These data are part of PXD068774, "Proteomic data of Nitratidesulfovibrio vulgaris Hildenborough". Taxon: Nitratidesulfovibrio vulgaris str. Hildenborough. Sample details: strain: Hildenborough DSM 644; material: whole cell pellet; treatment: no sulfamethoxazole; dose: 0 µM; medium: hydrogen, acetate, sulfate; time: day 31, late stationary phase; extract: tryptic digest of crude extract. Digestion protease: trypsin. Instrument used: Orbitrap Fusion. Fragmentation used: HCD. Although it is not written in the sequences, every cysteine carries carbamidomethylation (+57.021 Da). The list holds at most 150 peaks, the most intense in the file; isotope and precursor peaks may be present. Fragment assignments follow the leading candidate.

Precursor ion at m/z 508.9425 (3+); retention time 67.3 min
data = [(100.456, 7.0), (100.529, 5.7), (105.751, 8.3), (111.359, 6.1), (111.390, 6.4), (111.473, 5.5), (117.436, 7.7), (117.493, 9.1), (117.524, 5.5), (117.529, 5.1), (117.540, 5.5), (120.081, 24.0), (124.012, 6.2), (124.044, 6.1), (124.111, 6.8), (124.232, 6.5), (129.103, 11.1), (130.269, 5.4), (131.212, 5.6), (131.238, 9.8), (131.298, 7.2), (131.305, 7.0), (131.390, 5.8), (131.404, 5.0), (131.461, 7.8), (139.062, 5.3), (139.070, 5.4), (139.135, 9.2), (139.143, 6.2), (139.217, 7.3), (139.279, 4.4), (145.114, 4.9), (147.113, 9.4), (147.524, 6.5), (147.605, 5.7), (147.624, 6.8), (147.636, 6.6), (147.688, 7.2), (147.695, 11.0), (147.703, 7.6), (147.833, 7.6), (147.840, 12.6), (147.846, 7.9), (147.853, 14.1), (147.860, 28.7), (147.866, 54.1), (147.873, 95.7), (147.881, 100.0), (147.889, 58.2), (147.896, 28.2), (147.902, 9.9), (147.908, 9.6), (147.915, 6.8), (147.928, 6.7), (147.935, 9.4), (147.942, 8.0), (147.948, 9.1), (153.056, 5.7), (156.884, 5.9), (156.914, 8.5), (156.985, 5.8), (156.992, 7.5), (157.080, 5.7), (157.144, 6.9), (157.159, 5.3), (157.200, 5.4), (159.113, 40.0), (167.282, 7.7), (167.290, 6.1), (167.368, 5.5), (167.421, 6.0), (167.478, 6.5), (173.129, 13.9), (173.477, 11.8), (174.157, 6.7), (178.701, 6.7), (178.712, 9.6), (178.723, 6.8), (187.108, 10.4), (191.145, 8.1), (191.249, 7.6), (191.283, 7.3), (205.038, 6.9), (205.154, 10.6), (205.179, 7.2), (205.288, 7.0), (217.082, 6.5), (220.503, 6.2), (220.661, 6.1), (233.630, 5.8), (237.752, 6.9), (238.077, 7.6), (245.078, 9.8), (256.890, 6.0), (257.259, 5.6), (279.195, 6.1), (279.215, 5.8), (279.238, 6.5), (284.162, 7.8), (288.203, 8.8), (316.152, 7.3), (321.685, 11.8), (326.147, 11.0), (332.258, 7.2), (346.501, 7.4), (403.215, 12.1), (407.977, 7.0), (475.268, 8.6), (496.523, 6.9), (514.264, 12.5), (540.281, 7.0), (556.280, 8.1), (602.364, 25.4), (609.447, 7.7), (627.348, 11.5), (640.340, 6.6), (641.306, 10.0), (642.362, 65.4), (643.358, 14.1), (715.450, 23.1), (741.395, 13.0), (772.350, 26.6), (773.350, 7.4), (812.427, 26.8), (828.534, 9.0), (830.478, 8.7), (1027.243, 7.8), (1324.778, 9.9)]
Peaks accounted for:
* 147.113 = y1 +K
* 159.113 = y3^2 +LG
* 642.362 = y6 +PNN
* 321.685 = y6^2
* 514.264 = b4
* 627.348 = b5 +L
* 741.395 = b6 +N
* 812.427 = b7 +A
* 129.103 = y1-H2O
* 187.108 = y2-NH3
Proposed peptide: ERDLLNAAPNNLGK
Conf.: secure
Close rivals: none
Modifications: none | Molecular formula: C64H109N21O22 | Matched intensity: 14% | Observed mass: 1523.806 Da | Order not shown by the fragments: E1-L4, P9-N11, L12-G13